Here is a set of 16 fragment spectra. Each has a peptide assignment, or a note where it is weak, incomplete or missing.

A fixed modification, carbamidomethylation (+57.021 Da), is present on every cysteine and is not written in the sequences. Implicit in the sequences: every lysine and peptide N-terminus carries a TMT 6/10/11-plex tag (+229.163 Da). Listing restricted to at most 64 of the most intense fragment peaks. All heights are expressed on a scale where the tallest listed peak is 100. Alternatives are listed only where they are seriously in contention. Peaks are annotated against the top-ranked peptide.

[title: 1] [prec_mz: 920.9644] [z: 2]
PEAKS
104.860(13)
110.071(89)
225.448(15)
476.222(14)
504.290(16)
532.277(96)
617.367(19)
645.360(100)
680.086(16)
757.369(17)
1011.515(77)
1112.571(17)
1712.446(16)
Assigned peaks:
* 645.360 = b4+
* 532.277 = b3+
* 110.071 = H immonium
* 1011.515 = b8+
* 617.367 = a4+
Ranked matches: {"AACLPPGDHNALYVN": "60%", "anything else": "40%"}
Precursor neutral mass: 1839.914 Da

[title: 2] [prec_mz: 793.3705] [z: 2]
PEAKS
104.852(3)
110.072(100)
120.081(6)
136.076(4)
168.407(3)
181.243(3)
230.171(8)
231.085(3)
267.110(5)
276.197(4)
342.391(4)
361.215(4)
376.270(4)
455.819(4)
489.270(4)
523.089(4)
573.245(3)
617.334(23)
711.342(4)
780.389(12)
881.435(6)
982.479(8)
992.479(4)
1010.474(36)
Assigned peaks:
* 110.072 = H immonium
* 1010.474 = b6+
* 617.334 = b3+
* 780.389 = b4+
* 230.171 = tag ion
* 982.479 = a6+
* 881.435 = b5+
* 120.081 = F immonium
* 267.110 = int(EH)
* 489.270 = b2+
* 992.479 = b6-H2O+
* 136.076 = Y immonium
* 361.215 = b1+
Ranked matches: {"MQQYTEHFMAA": "99%"}
Modified residues: only the fixed ones | Bond coverage: 6 of 10 | Precursor neutral mass: 1584.726 Da | Residues the ladder does not order: H7-A11

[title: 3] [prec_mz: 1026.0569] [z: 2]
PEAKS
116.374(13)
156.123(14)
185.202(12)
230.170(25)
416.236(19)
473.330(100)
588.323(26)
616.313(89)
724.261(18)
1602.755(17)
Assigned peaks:
* 473.330 = y2+
* 616.313 = b4+
* 588.323 = a4+
* 230.170 = tag ion
* 416.236 = b2+
Ranked matches: {"GEAEPPGPVDATDLPK": "60%", "anything else": "40%"}
Precursor neutral mass: 2050.099 Da

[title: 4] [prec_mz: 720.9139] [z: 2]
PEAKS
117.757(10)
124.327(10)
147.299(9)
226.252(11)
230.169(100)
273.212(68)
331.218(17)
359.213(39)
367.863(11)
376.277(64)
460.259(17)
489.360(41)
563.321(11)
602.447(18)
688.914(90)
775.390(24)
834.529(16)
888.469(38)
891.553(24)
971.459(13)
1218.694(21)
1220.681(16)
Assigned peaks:
* 230.169 = tag ion
* 688.914 = p-CH4SO++
* 376.277 = y1+
* 489.360 = y2+
* 359.213 = b1+
* 888.469 = b6-CH4SO+
* 775.390 = b5-CH4SO+
* 602.447 = y3+
* 331.218 = a1+
* 460.259 = b2+
* 834.529 = y5+
Ranked matches: {"ETM(ox)TMILK": "90%", "ETMTM(ox)ILK": "5%"}
These differ only in where the modification sits.
Modified residues: oxidation on M3 | Bond coverage: 6 of 7 | Precursor neutral mass: 1439.813 Da | Residues the ladder does not order: T4-M5

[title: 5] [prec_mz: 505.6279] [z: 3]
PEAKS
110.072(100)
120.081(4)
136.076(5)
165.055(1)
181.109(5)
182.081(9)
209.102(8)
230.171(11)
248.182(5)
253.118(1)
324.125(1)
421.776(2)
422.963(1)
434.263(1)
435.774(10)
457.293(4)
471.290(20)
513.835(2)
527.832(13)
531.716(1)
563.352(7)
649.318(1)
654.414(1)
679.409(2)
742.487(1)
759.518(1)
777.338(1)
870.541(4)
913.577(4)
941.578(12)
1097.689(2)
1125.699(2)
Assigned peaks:
* 110.072 = H immonium
* 471.290 = b7++
* 527.832 = b8++
* 941.578 = b7+
* 230.171 = tag ion
* 435.774 = b6++
* 182.081 = y1+
* 209.102 = int(AH)
* 563.352 = b9++
* 136.076 = Y immonium
* 181.109 = int(AH-CO)
* 870.541 = b6+
* 913.577 = a7+
* 1125.699 = b9+
* 742.487 = b5+
* 253.118 = y2+
* 654.414 = b4-NH3+
Ranked matches: {"RITAAQALAHAY": "98%"}
Modified residues: only the fixed ones | Bond coverage: 7 of 11 | Precursor neutral mass: 1513.862 Da | Residues the ladder does not order: R1-A5

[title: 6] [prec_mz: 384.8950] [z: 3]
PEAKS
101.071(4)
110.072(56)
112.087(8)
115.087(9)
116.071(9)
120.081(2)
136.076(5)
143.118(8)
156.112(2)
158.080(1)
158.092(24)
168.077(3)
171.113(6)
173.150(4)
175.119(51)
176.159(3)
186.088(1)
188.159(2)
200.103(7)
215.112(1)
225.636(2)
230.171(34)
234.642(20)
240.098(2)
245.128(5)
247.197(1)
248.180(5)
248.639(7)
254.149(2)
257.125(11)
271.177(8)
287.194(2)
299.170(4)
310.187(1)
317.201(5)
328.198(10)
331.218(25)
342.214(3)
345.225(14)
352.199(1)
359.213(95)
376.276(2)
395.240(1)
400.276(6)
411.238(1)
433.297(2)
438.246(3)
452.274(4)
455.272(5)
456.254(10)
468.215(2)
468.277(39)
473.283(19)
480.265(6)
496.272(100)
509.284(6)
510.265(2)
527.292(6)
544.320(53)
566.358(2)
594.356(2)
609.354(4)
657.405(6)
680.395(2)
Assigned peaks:
* 496.272 = b2+
* 359.213 = b1+
* 110.072 = H immonium
* 544.320 = y5+
* 175.119 = y1+
* 468.277 = a2+
* 230.171 = tag ion
* 331.218 = a1+
* 158.092 = y1-NH3+
* 473.283 = y4+
* 345.225 = y3+
* 257.125 = int(AQG)
* 456.254 = y4-NH3+
* 328.198 = y3-NH3+
* 143.118 = int(GL-CO)
* 112.087 = R-NH3 immonium
* 271.177 = y2-NH3+
* 200.103 = int(AQ)
* 248.639 = b2++
* 657.405 = y6+
* 527.292 = y5-NH3+
* 171.113 = int(GL)
* 455.272 = y4-H2O+
* 609.354 = b3+
* 101.071 = Q immonium
* 299.170 = int(QGL)
* 680.395 = b4+
* 186.088 = int(QG)
Ranked matches: {"EHIAQGLR": "99%"}
Modified residues: only the fixed ones | Bond coverage: 6 of 7 | Precursor neutral mass: 1151.663 Da | Residues the ladder does not order: G6-L7

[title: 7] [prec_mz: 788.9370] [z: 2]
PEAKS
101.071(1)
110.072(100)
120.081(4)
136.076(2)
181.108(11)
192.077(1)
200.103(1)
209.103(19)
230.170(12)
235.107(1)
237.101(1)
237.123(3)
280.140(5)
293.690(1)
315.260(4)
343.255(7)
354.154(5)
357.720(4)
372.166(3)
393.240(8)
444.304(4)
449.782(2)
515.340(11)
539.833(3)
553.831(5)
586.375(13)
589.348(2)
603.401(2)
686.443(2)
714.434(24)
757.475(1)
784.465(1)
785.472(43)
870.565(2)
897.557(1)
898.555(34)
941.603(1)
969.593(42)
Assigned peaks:
* 110.072 = H immonium
* 785.472 = b6+
* 969.593 = b8+
* 898.555 = b7+
* 714.434 = b5+
* 209.103 = int(AH)
* 586.375 = b4+
* 230.170 = tag ion
* 181.108 = int(AH-CO)
* 515.340 = b3+
* 343.255 = b1+
* 280.140 = int(AHA)
* 553.831 = b9++
* 315.260 = a1+
* 120.081 = F immonium
* 444.304 = b2+
* 237.123 = y2+
* 372.166 = int(HAY)
* 870.565 = a7+
* 589.348 = b10++
* 686.443 = a5+
* 136.076 = Y immonium
* 757.475 = a6+
* 101.071 = Q immonium
* 235.107 = int(AY)
* 200.103 = int(AQ)
* 941.603 = a8+
Ranked matches: {"ITAAQALAHAYFA": "99%"}
Modified residues: only the fixed ones | Bond coverage: 11 of 12 | Precursor neutral mass: 1575.859 Da | Residues the ladder does not order: F12-A13

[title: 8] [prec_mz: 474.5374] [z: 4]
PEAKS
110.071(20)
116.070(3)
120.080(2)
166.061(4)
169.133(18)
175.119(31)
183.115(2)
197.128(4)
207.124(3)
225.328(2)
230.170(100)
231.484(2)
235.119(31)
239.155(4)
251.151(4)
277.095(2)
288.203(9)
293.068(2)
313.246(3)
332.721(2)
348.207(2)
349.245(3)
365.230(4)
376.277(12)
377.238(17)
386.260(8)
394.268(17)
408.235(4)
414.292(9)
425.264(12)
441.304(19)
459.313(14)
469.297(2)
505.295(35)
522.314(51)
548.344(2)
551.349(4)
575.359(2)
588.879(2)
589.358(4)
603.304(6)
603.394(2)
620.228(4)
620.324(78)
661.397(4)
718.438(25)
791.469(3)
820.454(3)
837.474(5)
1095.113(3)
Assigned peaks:
* 230.170 = tag ion
* 620.324 = b3+
* 522.314 = y4+
* 505.295 = b2+
* 175.119 = y1+
* 235.119 = int(PH)
* 718.438 = y6+
* 110.071 = H immonium
* 441.304 = int(TK-H2O)
* 169.133 = int(PV-CO)
* 377.238 = b1+
* 459.313 = int(TK)
* 425.264 = y3+
* 288.203 = y2+
* 603.304 = b3-NH3+
* 197.128 = int(PV)
* 589.358 = b6++
* 408.235 = y3-NH3+
* 251.151 = int(HL)
* 349.245 = a1+
* 207.124 = int(PH-CO)
* 820.454 = b5+
* 120.080 = F immonium
* 588.879 = y8++
Ranked matches: {"FQDVTKPVPHLR": "99%"}
Modified residues: only the fixed ones | Bond coverage: 10 of 11 | Precursor neutral mass: 1894.120 Da | Residues the ladder does not order: P7-V8

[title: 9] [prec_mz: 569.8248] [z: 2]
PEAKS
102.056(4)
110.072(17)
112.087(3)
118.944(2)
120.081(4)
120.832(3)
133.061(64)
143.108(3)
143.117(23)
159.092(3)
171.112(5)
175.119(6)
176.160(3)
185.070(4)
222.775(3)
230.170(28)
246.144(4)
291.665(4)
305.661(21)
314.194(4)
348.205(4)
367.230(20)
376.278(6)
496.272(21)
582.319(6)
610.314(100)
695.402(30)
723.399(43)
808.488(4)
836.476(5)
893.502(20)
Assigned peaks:
* 610.314 = b3+
* 133.061 = y1+
* 723.399 = b4+
* 695.402 = a4+
* 230.170 = tag ion
* 143.117 = int(IG-CO)
* 496.272 = b2+
* 367.230 = b1+
* 893.502 = b6+
* 110.072 = H immonium
* 582.319 = a3+
* 836.476 = b5+
* 171.112 = int(IG)
* 246.144 = y2+
* 102.056 = E immonium
* 808.488 = a5+
Ranked matches: {"HENIIGIN": "99%"}
Modified residues: only the fixed ones | Bond coverage: 7 of 7 | Precursor neutral mass: 1137.635 Da | Residues the ladder does not order: none

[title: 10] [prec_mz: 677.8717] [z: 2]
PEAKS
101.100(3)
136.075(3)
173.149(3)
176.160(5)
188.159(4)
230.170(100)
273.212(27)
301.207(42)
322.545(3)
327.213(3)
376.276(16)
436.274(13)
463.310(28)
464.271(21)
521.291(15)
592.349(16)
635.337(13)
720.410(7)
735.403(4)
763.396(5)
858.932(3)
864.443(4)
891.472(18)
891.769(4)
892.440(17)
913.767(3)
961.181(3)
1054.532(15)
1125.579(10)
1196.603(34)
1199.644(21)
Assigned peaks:
* 230.170 = tag ion
* 301.207 = b1+
* 463.310 = y2+
* 273.212 = a1+
* 464.271 = b2+
* 891.472 = y6+
* 892.440 = b6+
* 592.349 = y3+
* 376.276 = y1+
* 1054.532 = y7+
* 521.291 = b3+
* 436.274 = a2+
* 635.337 = b4+
* 720.410 = y4+
* 763.396 = b5+
* 864.443 = a6+
* 735.403 = a5+
* 136.075 = Y immonium
Ranked matches: {"AYGNQESK": "99%"}
Modified residues: only the fixed ones | Bond coverage: 7 of 7 | Precursor neutral mass: 1353.729 Da | Residues the ladder does not order: none

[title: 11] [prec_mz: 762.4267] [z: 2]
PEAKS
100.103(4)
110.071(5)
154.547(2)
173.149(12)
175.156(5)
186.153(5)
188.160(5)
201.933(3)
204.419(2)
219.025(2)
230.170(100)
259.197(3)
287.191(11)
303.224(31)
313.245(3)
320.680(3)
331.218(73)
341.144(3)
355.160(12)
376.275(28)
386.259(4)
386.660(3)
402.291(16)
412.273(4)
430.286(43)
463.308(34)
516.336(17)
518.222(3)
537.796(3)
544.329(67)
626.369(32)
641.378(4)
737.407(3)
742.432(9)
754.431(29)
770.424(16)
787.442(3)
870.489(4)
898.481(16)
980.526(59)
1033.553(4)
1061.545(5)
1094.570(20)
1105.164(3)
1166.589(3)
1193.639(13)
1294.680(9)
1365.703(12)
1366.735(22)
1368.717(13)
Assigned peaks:
* 230.170 = tag ion
* 331.218 = b1+
* 544.329 = b3+
* 980.526 = y6+
* 430.286 = b2+
* 463.308 = y2+
* 626.369 = y3+
* 303.224 = a1+
* 754.431 = y4+
* 376.275 = y1+
* 1094.570 = y7+
* 516.336 = a3+
* 898.481 = b6+
* 770.424 = b5+
* 402.291 = a2+
* 1193.639 = y8+
* 355.160 = int(PEQ)
* 742.432 = a5+
* 1061.545 = b7+
* 641.378 = b4+
* 1033.553 = a7+
* 412.273 = b2-H2O+
* 870.489 = a6+
* 737.407 = y4-NH3+
* 341.144 = int(NPE)
* 518.222 = int(PEQY)
Ranked matches: {"TVNPEQYSK": "99%"}
Modified residues: only the fixed ones | Bond coverage: 8 of 8 | Precursor neutral mass: 1522.839 Da | Residues the ladder does not order: none

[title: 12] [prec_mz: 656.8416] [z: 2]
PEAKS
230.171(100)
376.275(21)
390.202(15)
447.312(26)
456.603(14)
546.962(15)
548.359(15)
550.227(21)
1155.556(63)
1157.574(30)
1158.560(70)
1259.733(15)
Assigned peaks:
* 230.171 = tag ion
* 447.312 = y2+
* 376.275 = y1+
* 550.227 = b2+
* 548.359 = y3+
* 390.202 = b1+
Ranked matches: {"CCSQTAK": "99%"}
Modified residues: only the fixed ones | Bond coverage: 5 of 6 | Precursor neutral mass: 1311.669 Da | Residues the ladder does not order: S3-Q4

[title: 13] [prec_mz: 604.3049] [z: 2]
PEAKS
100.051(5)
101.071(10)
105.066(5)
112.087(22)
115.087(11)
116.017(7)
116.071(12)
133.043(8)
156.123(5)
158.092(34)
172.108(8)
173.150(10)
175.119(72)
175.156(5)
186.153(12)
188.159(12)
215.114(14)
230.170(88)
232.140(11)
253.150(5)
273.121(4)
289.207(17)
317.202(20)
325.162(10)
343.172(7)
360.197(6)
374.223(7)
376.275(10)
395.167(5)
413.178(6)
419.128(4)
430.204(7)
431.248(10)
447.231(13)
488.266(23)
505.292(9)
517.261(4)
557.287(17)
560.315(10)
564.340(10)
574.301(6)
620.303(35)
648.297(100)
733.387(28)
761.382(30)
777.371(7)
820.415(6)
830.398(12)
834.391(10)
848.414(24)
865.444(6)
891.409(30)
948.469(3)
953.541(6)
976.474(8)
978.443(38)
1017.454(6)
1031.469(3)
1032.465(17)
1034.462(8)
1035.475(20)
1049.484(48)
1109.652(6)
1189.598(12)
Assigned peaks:
* 648.297 = b5+
* 230.170 = tag ion
* 175.119 = y1+
* 620.303 = a5+
* 158.092 = y1-NH3+
* 761.382 = b6+
* 891.409 = y9+
* 733.387 = a6+
* 848.414 = b7+
* 488.266 = b4+
* 112.087 = R-NH3 immonium
* 317.202 = b1+
* 289.207 = a1+
* 215.114 = y2-NH3+
* 447.231 = y4+
* 830.398 = b7-H2O+
* 232.140 = y2+
* 834.391 = y8+
* 101.071 = Q immonium
* 560.315 = y5+
* 431.248 = b3+
* 976.474 = b8+
* 133.043 = C(cam) immonium
* 374.223 = b2+
* 430.204 = y4-NH3+
* 343.172 = y3-NH3+
* 777.371 = y7+
* 360.197 = y3+
* 820.415 = a7+
* 273.121 = int(SQG)
Ranked matches: {"SGGGCISQGR": "99%"}
Modified residues: only the fixed ones | Bond coverage: 9 of 9 | Precursor neutral mass: 1206.595 Da | Residues the ladder does not order: none

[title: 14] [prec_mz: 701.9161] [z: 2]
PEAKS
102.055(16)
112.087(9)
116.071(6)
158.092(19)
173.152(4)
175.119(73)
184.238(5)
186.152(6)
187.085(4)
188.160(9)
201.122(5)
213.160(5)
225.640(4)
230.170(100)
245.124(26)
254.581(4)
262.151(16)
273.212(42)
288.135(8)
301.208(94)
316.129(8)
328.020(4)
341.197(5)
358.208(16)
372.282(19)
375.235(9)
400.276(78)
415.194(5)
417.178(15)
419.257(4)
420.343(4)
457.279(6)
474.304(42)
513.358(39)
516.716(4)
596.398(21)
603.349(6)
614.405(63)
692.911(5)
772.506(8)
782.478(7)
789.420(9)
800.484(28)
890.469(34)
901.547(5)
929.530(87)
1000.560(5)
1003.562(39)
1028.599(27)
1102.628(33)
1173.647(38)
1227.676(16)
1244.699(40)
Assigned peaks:
* 230.170 = tag ion
* 301.208 = b1+
* 929.530 = b6+
* 400.276 = b2+
* 175.119 = y1+
* 614.405 = b4+
* 273.212 = a1+
* 474.304 = y4+
* 1003.562 = y8+
* 513.358 = b3+
* 890.469 = y7+
* 1102.628 = y9+
* 800.484 = b5+
* 1028.599 = b7+
* 245.124 = y2-NH3+
* 596.398 = b4-H2O+
* 158.092 = y1-NH3+
* 372.282 = a2+
* 358.208 = y3-NH3+
* 102.055 = E immonium
* 262.151 = y2+
* 417.178 = int(TWE)
* 112.087 = R-NH3 immonium
* 789.420 = y6+
* 375.235 = y3+
* 316.129 = int(WE)
* 288.135 = int(TW)
* 782.478 = b5-H2O+
* 603.349 = y5+
* 457.279 = y4-NH3+
* 415.194 = int(WEV)
* 201.122 = int(LS)
* 692.911 = p-H2O++
* 213.160 = int(VI)
Ranked matches: {"AVITWEVLSR": "99%"}
Modified residues: only the fixed ones | Bond coverage: 9 of 9 | Precursor neutral mass: 1401.818 Da | Residues the ladder does not order: none

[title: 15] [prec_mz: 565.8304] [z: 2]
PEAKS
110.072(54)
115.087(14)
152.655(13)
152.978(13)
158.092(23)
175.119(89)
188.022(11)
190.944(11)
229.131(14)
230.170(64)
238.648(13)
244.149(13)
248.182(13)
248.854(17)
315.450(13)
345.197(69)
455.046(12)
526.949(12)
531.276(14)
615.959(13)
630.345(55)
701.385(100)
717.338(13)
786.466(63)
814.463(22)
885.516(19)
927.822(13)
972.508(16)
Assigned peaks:
* 701.385 = b4+
* 175.119 = y1+
* 345.197 = b1+
* 230.170 = tag ion
* 786.466 = y7+
* 630.345 = b3+
* 158.092 = y1-NH3+
* 814.463 = b5+
* 885.516 = b6+
* 229.131 = y2-NH3+
* 531.276 = b2+
Ranked matches: {"DWVALAAR": "99%"}
Modified residues: only the fixed ones | Bond coverage: 7 of 7 | Precursor neutral mass: 1129.646 Da | Residues the ladder does not order: none

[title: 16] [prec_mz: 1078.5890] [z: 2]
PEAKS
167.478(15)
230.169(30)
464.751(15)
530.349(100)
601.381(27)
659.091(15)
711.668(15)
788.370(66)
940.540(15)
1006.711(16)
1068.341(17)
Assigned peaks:
* 530.349 = y3+
* 788.370 = b6+
* 230.169 = tag ion
* 601.381 = y4+
Ranked matches: {"GQNSGDVNVEINVAPGK": "60%", "anything else": "40%"}
Precursor neutral mass: 2155.163 Da

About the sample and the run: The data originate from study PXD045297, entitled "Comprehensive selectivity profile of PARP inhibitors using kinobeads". The sample under study is from Homo sapiens. The proteins had been digested by trypsin.